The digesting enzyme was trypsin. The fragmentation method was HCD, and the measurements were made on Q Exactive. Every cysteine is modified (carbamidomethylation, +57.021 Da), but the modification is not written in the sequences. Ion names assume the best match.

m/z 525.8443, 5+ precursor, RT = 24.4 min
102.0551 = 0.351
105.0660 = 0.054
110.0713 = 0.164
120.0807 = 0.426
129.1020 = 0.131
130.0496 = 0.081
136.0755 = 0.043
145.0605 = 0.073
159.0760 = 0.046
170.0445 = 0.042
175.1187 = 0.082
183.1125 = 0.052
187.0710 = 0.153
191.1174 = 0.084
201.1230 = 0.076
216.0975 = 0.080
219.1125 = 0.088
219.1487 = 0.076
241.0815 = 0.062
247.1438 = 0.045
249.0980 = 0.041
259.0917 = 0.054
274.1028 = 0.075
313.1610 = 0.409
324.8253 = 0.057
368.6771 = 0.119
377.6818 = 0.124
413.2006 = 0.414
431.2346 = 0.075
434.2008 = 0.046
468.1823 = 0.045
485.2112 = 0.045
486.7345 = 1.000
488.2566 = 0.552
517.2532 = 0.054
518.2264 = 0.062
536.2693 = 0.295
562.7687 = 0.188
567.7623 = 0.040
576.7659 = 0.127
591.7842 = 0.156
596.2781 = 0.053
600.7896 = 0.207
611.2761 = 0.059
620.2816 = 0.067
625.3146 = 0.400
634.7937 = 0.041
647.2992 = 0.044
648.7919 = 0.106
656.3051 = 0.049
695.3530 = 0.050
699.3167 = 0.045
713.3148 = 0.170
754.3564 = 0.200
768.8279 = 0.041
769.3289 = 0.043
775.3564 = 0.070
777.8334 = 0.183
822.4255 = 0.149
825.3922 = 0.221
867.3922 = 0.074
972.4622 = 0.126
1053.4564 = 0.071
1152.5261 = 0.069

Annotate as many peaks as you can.
102.0551: Imm-E, 110.0713: Imm-H, 120.0807: Imm-F, 145.0605: int(SG), 159.0760: int(EG-CO), 175.1187: y1, 187.0710: int(EG), 191.1174: int(FA-CO), 216.0975: b2, 219.1125: int(FA), 219.1487: int(VF-CO), 241.0815: int(EE-H2O), 247.1438: int(VF), 259.0917: int(EE), 274.1028: int(SGE), 313.1610: y6^2+, 324.8253: y9^3+, 368.6771: y7-H2O^2+, 377.6818: y7^2+, 413.2006: y8^2+, 431.2346: y4, 434.2008: b8^2+, 468.1823: b4, 485.2112: int(FAEH), 486.7345: y9^2+, 488.2566: y5, 518.2264: b10-H2O^2+, 536.2693: y10^2+, 567.7623: b11-H2O^2+, 576.7659: b11^2+, 591.7842: y11-H2O^2+, 596.2781: b5, 600.7896: y11^2+, 611.2761: b12-H2O^2+, 620.2816: b12^2+, 625.3146: y6, 648.7919: b13^2+, 656.3051: y12-H2O^2+, 713.3148: b14^2+, 754.3564: y7, 768.8279: b15-H2O^2+, 769.3289: b15-NH3^2+, 777.8334: b15^2+, 825.3922: y8, 867.3922: b8, 972.4622: y9, 1053.4564: b10, 1152.5261: b11

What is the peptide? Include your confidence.
  SQDHKVGDEGVSGEEVFAEHGGQAR (99%)

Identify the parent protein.
Sarcoplasmic reticulum histidine-rich calcium-binding protein (HRC, P23327), residues 108 to 132.

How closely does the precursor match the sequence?
Using the theoretical m/z of 525.8443, one obtains an error of 0.0 ppm.

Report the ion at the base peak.
At m/z 486.7345: y9^2+, corresponding to the last 9 residues (FAEHGGQAR), charge 2+.

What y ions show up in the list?
y1, y4, y5, y6, y7, y8, y9, y10 and y11.